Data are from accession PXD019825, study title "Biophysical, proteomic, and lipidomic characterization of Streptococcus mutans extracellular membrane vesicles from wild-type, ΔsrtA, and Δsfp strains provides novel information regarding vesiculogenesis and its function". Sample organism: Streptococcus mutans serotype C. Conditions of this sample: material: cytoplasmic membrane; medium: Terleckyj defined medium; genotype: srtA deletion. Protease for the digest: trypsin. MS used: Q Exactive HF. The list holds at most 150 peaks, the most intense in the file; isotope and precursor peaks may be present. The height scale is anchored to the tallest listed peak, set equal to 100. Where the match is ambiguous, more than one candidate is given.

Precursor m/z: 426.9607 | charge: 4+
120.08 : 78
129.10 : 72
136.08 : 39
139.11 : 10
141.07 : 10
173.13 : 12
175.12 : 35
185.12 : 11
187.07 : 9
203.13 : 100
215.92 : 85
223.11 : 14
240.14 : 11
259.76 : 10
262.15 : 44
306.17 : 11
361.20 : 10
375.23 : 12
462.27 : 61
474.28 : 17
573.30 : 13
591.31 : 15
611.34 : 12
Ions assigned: 175.12 y1 | 262.15 y2 | 375.23 y3 | 462.27 y4 | 591.31 y5 | 187.07 b2 | 573.30 y5-H2O | 120.08 imm. F
Likeliest peptide: ADEDHFKASIESLSR [90%]
Calculated monoisotopic mass: 1703.8115 Da
Precursor mass error: +1.3 ppm
Intensity explained: 39%
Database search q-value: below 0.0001
Neutral mass: 1703.814 Da
Residues the ladder does not order: A1-D2, E3-I10